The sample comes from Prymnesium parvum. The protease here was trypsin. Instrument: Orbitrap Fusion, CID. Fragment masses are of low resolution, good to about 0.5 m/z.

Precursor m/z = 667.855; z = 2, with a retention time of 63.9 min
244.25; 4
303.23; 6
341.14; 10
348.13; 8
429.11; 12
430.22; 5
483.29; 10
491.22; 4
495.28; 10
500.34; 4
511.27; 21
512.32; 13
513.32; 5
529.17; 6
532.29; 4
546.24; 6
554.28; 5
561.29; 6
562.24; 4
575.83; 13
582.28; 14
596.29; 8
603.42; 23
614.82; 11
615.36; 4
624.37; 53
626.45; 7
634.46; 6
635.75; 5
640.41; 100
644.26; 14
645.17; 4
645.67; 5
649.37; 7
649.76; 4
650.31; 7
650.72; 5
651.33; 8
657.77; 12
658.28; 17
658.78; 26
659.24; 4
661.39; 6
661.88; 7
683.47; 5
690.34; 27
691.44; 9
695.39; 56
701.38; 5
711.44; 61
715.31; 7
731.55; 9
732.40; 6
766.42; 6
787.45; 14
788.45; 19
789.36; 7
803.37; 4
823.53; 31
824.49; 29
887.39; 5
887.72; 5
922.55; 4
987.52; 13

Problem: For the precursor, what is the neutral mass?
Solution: Mass (neutral) 1333.695 Da, computed as (m/z − 1.00728) × 2.

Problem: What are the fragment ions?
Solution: 244.25 is y2 | 640.41 is y7 | 711.44 is y8 | 824.49 is y9 | 987.52 is y10 | 575.83 is y11^2 | 348.13 is b3 | 511.27 is b4 | 624.37 is b5 | 695.39 is b6 | 341.14 is y3-17 | 483.29 is a4 | 596.29 is a5 | 658.78 is precursor-18^2

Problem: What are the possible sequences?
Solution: LAYYIAPGGANPK (0.99)

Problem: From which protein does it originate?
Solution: Uncharacterized protein (AB1Y20_014294, A0AB34IFV0), residues 1190 to 1202.